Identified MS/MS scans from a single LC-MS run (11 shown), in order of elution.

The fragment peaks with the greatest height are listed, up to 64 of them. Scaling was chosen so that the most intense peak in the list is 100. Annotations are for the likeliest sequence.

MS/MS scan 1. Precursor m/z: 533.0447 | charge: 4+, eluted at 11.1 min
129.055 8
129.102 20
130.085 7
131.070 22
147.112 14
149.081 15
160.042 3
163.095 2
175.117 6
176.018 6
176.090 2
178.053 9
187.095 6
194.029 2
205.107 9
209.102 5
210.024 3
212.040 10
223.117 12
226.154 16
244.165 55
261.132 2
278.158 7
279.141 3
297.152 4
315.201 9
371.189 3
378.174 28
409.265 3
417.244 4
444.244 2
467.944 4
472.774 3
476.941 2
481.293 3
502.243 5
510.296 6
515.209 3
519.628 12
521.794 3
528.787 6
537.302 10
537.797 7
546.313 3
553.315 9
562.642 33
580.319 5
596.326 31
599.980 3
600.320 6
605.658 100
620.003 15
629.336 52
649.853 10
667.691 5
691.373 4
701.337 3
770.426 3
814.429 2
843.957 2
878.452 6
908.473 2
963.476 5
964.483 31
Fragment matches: 147.112 = y1, 244.165 = y2, 315.201 = y3, 444.244 = y4, 701.337 = y6, 814.429 = y7, 175.117 = b4^3, 481.293 = b9^2, 476.941 = b13^3, 519.628 = b14^3, 562.642 = b15^3, 605.658 = b16^3, 629.336 = b17^3, 129.102 = y1-H2O, 130.085 = y1-NH3, 226.154 = y2-H2O, 409.265 = b3-NH3, 472.774 = b9-NH3^2, 537.302 = b10-NH3^2, 649.853 = b12-NH3^2, 770.426 = b14-NH3^2, 528.787 = parent-NH3^4, 371.189 = int IQE
Plausible peptides: {"RIRPPGGAREPQIQEEAPK": 0.99}
Elemental formula: C91H153N31O28; Share of listed intensity explained: 54%; Bond coverage: 9 of 18; Order not shown by the fragments: R1-P4, P5-R9, E10-Q12

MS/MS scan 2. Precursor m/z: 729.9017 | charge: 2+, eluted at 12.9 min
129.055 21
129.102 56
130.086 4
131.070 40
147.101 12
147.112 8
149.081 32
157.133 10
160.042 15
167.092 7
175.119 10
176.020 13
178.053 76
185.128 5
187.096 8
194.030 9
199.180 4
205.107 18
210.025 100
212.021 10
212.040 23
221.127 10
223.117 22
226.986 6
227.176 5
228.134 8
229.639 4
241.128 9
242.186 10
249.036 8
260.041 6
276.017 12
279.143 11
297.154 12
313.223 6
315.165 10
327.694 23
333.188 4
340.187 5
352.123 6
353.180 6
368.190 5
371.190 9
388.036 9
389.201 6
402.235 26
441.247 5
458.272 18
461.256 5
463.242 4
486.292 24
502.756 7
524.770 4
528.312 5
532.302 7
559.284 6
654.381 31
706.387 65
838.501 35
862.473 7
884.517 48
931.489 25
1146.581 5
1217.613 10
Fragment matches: 147.112 = y1, 402.235 = y4, 931.489 = y9, 1146.581 = y11, 1217.613 = y12, 242.186 = b2, 313.223 = b3, 528.312 = b5, 129.102 = y1-H2O, 130.086 = y1-NH3
Plausible peptides: {"LKASQPMSTLPSAK": 0.90}
Elemental formula: C63H111N17O20S; Share of listed intensity explained: 15%; Bond coverage: 5 of 13; Order not shown by the fragments: L1-K2, S4-Q5, P6-L10, P11-A13

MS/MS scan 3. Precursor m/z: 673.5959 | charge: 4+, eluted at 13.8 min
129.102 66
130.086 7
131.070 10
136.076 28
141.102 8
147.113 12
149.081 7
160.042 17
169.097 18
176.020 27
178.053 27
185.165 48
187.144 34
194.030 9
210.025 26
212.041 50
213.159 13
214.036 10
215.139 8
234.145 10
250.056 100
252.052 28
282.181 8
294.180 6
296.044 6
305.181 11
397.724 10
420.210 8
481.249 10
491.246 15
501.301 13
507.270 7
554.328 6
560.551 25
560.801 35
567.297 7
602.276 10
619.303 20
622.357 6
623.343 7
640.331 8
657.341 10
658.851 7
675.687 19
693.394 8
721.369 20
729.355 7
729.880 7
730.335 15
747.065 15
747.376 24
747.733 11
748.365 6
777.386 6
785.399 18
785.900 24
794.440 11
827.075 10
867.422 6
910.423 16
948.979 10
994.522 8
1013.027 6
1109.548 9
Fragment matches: 147.113 = y1, 234.145 = y2, 305.181 = y3, 420.210 = y4, 491.246 = y5, 619.303 = y6, 910.423 = y8, 827.075 = y23^3, 213.159 = b2, 129.102 = y1-H2O, 130.086 = y1-NH3, 602.276 = y6-NH3, 729.355 = y7-H2O, 730.335 = y7-NH3, 185.165 = a2, 282.181 = int IPA, 554.328 = int PALGKS, 136.076 = immonium Y
Plausible peptides: {"VIPALGKSPPHHSGFQQYQQADASK": 0.90}
Elemental formula: C120H183N35O36; Share of listed intensity explained: 29%; Bond coverage: 8 of 24; Order not shown by the fragments: V1-I2, P3-Q17, Y18-Q19

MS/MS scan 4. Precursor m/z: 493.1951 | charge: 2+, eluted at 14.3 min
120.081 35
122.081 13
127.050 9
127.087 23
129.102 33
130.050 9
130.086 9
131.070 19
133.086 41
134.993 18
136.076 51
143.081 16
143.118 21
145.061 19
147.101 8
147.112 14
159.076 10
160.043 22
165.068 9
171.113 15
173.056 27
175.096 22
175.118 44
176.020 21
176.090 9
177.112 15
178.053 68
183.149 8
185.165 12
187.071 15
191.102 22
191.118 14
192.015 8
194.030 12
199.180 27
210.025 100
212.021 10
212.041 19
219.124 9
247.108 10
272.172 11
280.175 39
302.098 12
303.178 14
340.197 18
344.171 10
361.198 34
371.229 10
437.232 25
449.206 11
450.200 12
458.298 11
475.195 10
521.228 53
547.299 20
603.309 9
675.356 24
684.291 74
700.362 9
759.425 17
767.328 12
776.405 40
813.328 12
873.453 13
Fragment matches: 175.118 = y1, 361.198 = y2, 521.228 = y3, 684.291 = y4, 813.328 = y5, 173.056 = b2, 302.098 = b3, 344.171 = y2-NH3, 145.061 = a2, 136.076 = immonium Y
Plausible peptides: {"DGEYC[+57.0215]WR": 0.99}
Elemental formula: C42H56N12O14S; Share of listed intensity explained: 25%; Bond coverage: 5 of 6; Order not shown by the fragments: D1-G2

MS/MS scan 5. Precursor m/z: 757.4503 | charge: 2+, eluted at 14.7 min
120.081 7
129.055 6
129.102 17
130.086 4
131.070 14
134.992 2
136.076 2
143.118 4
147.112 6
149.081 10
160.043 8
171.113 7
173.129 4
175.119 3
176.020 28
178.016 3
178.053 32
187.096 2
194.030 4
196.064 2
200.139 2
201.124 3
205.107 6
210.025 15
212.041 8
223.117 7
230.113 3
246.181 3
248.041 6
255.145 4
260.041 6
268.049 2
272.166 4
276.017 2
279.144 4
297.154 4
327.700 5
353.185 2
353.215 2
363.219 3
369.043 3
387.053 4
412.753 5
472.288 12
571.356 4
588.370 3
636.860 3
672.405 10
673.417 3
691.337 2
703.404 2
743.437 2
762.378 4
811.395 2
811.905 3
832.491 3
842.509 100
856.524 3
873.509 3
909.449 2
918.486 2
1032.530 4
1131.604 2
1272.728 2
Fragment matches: 147.112 = y1, 246.181 = y2, 588.370 = y5, 703.404 = y6, 873.509 = y8, 1272.728 = y12, 636.860 = y12^2, 129.102 = y1-H2O, 130.086 = y1-NH3, 571.356 = y5-NH3
Plausible peptides: {"KLAAEKGIDLTQVK": 0.90}
Elemental formula: C67H120N18O21; Share of listed intensity explained: 11%; Bond coverage: 6 of 13; Order not shown by the fragments: K1-L2, A3-K6, G7-I8, L10-Q12
Likely co-fragmented peptide: KTC[+57.0215]TTVAFTQVNSEDKGALAK/3 at m/z 757.05, with 762.378 = b7, 909.449 = b8, 918.486 = y9, 1032.530 = y10, 1131.604 = y11

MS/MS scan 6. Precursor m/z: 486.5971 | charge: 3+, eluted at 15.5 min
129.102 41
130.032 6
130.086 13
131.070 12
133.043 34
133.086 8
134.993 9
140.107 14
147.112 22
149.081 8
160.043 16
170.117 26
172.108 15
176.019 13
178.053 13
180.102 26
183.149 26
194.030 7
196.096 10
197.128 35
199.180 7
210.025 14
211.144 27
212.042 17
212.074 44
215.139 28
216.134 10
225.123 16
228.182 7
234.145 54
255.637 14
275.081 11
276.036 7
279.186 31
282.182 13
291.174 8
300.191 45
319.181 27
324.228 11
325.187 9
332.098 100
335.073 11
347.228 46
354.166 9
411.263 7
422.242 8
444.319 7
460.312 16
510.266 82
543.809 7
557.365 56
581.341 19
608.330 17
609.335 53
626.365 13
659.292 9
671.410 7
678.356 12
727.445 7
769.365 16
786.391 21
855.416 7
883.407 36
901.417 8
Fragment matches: 147.112 = y1, 234.145 = y2, 347.228 = y3, 460.312 = y4, 557.365 = y5, 279.186 = y5^2, 671.410 = y6, 543.809 = y9^2, 608.330 = y10^2, 901.417 = b7, 129.102 = y1-H2O, 130.086 = y1-NH3, 216.134 = y2-H2O, 225.123 = b2-H2O, 354.166 = b3-H2O, 510.266 = b4-H2O, 255.637 = b4-H2O^2, 609.335 = b5-H2O, 769.365 = b6-H2O, 883.407 = b7-H2O, 215.139 = a2, 183.149 = int PI-CO, 211.144 = int PI, 275.081 = int C[+57.0215]N, 324.228 = int PII, 325.187 = int NPI, 411.263 = int PIIS, 133.043 = immonium C(cam)
Plausible peptides: {"ELERVC[+57.0215]NPIISK": 0.99}
Elemental formula: C62H108N18O20S; Share of listed intensity explained: 53%; Bond coverage: 8 of 11; Order not shown by the fragments: E1-L2, R4-C6

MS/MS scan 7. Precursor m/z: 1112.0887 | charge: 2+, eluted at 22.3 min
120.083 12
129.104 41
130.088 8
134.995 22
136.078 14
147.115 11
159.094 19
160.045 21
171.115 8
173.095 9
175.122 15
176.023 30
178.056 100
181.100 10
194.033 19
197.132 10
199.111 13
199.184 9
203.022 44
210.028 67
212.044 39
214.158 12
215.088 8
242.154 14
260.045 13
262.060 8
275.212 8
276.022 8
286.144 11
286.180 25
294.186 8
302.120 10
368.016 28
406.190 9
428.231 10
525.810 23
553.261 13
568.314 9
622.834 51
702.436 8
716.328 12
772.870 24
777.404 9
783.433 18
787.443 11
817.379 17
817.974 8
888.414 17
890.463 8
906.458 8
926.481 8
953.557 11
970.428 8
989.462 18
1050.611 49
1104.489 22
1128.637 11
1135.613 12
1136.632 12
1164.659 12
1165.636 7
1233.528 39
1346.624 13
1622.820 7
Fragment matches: 147.115 = y1, 275.212 = y2, 1622.820 = y15, 173.095 = b2, 286.180 = b3, 129.104 = y1-H2O, 130.088 = y1-NH3
Plausible peptides: {"TALMLAC[+57.0215]ETGSSNTVDALIKK": 0.90}
Elemental formula: C93H163N25O33S2; Share of listed intensity explained: 9%; Bond coverage: 5 of 20; Order not shown by the fragments: T1-A2, M4-A6, C7-I19

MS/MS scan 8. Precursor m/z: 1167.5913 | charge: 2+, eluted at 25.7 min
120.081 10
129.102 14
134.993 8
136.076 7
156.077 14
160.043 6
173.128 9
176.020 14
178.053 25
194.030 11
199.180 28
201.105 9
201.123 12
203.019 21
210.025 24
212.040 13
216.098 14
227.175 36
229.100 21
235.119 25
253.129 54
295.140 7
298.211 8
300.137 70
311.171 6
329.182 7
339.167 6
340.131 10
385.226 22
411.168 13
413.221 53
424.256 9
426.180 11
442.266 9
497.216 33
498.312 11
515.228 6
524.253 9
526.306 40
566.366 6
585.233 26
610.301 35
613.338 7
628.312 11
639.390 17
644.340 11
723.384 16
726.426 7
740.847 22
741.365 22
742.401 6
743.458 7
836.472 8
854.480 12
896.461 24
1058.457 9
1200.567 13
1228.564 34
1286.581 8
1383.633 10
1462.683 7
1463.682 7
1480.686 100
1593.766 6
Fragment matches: 156.077 = y1, 253.129 = y2, 896.461 = y8, 1286.581 = y11, 1383.633 = y12, 1480.686 = y13, 740.847 = y13^2, 1593.766 = y14, 227.175 = b2, 442.266 = b4, 854.480 = b8, 235.119 = y2-H2O, 1462.683 = y13-H2O, 424.256 = b4-H2O, 723.384 = b7-H2O, 836.472 = b8-H2O, 199.180 = a2, 300.137 = int PMA, 311.171 = int LSQ-H2O, 329.182 = int LSQ, 413.221 = int PMAL, 585.233 = int PPC[+57.0215]TE, 644.340 = int PTFQGL, 120.081 = immonium F, 1463.682 = y13-H2O M+1
Plausible peptides: {"LLSQPMALPPC[+57.0215]TEPTFQGLPH": 0.90}
Elemental formula: C105H164N26O30S2; Share of listed intensity explained: 51%; Bond coverage: 9 of 20; Order not shown by the fragments: S3-Q4, P5-A7, C11-E13, P14-L19

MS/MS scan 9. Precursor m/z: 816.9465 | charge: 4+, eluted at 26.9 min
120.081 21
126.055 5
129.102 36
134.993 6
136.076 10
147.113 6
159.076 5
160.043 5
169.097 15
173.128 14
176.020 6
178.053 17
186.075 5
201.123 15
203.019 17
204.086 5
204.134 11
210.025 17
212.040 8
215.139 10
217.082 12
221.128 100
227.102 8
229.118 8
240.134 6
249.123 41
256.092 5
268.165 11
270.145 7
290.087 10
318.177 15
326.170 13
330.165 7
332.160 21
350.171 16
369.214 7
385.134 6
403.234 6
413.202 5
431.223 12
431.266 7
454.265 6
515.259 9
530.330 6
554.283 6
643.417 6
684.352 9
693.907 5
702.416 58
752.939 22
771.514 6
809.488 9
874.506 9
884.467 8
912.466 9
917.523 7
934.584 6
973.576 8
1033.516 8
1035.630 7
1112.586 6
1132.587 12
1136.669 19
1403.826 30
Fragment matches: 147.113 = y1, 204.134 = y2, 318.177 = y3, 431.266 = y4, 530.330 = y5, 643.417 = y6, 771.514 = y7, 1035.630 = y9, 1136.669 = y10, 1403.826 = y13, 702.416 = y13^2, 752.939 = y14^2, 809.488 = y15^2, 917.523 = y17^2, 249.123 = b2, 350.171 = b3, 1033.516 = b9, 1132.587 = b10, 129.102 = y1-H2O, 693.907 = y13-NH3^2, 332.160 = b3-H2O, 221.128 = a2, 159.076 = int AS, 169.097 = int PA, 173.128 = int TV-CO, 201.123 = int TV, 215.139 = int LT, 217.082 = int SE, 227.102 = int PE, 229.118 = int EV, 268.165 = int PAV, 270.145 = int TPA, 326.170 = int PEV, 330.165 = int VTE, 369.214 = int TPAV, 454.265 = int KPEV, 554.283 = int PEVID, 120.081 = immonium F, 136.076 = immonium Y
Plausible peptides: {"TFTVTEKPEVIDASELTPAVTTYKLVINGK": 0.99}
Elemental formula: C148H242N34O48; Share of listed intensity explained: 75%; Bond coverage: 17 of 29; Order not shown by the fragments: T1-F2, V4-E9, I11-A13, S14-E15, P18-V20, T22-Y23

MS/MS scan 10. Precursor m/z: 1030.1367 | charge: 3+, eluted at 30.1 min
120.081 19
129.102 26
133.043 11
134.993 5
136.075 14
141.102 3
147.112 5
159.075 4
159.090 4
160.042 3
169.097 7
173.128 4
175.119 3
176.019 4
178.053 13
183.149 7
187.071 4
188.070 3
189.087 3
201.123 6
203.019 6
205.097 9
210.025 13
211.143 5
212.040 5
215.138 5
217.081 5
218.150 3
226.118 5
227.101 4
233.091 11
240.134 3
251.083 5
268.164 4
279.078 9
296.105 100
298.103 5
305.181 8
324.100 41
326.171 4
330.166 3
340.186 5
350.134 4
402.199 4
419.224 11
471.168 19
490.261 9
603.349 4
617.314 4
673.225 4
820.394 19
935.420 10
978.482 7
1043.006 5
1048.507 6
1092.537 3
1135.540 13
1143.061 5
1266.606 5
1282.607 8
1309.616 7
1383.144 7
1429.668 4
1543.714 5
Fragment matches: 147.112 = y1, 218.150 = y2, 305.181 = y3, 419.224 = y4, 490.261 = y5, 603.349 = y6, 820.394 = y8, 935.420 = y9, 1048.507 = y10, 1135.540 = y11, 1282.607 = y12, 1429.668 = y13, 1543.714 = y14, 978.482 = y19^2, 1043.006 = y20^2, 1092.537 = y21^2, 1143.061 = y22^2, 1309.616 = y25^2, 1383.144 = y26^2, 324.100 = b2, 471.168 = b3, 673.225 = b5, 129.102 = y1-H2O, 201.123 = y2-NH3, 402.199 = y4-NH3, 133.043 = a1, 296.105 = a2, 159.075 = int SA, 187.071 = int EG, 330.166 = int TVE, 350.134 = int FSD, 120.081 = immonium F, 136.075 = immonium Y
Plausible peptides: {"C[+57.0215]YFSDMTVEGGGLKNFFSLDGC[+57.0215]LANSAK": 0.99}
Elemental formula: C134H202N34O44S3; Share of listed intensity explained: 70%; Bond coverage: 20 of 27; Order not shown by the fragments: C1-Y2, S4-D5, G10-K14, G21-C22

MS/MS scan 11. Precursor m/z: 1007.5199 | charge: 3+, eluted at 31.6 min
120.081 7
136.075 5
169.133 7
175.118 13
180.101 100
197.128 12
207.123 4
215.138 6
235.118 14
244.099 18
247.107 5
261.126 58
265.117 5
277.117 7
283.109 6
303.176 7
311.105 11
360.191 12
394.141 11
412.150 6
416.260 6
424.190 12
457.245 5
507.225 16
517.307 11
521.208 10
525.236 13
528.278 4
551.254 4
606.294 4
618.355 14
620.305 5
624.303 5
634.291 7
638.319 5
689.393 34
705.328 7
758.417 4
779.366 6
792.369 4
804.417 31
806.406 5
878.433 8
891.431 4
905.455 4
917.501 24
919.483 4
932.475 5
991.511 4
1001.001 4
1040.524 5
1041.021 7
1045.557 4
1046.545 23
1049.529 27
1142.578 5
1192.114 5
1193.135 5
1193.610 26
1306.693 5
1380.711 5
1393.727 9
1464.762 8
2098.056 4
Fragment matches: 175.118 = y1, 303.176 = y2, 416.260 = y3, 517.307 = y4, 618.355 = y5, 689.393 = y6, 804.417 = y7, 917.501 = y8, 1046.545 = y9, 1193.610 = y10, 1306.693 = y11, 1393.727 = y12, 1464.762 = y13, 932.475 = y17^2, 1001.001 = y18^2, 2098.056 = y19, 1049.529 = y19^2, 1142.578 = y21^2, 1192.114 = y22^2, 1380.711 = y25^2, 261.126 = b2, 424.190 = b3, 525.236 = b4, 638.319 = b5, 1040.524 = y19-H2O^2, 1041.021 = y19-NH3^2, 197.128 = b2-CH4SO, 360.191 = b3-CH4SO, 507.225 = b4-H2O, 620.305 = b5-H2O, 806.406 = b7-H2O, 905.455 = b17-H2O^2, 207.123 = int PH-CO, 215.138 = int TL, 235.118 = int PH, 247.107 = int YT-H2O, 265.117 = int YT, 277.117 = int FE, 283.109 = int M[+15.9949]Y-CO, 311.105 = int M[+15.9949]Y, 394.141 = int M[+15.9949]YT-H2O, 412.150 = int M[+15.9949]YT, 521.208 = int PHGND, 634.291 = int PHGNDI, 120.081 = immonium F, 136.075 = immonium Y
Plausible peptides: {"IM[+15.9949]YTLVSVPHGNDIASLFELDATTLQR": 0.99}
Elemental formula: C134H214N34O43S; Share of listed intensity explained: 73%; Bond coverage: 21 of 26; Order not shown by the fragments: I1-M2, S7-V8, G11-I14

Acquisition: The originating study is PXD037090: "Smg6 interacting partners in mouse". This one is from Mus musculus. Adult mouse testis lysate in nondenaturing buffer; IP with anti-SMG6, anti-SMG7 or rabbit IgG on Dynabeads Protein G; washed; nanoLC (C18, 30 min gradient) Orbitrap MS with HCD data-dependent acquisition. Sample conditions: material: testis lysate; treatment: immunoprecipitation with anti-SMG7. Digestion of the proteins employed trypsin. Fragmentation by HCD; spectra measured on LTQ Orbitrap Elite.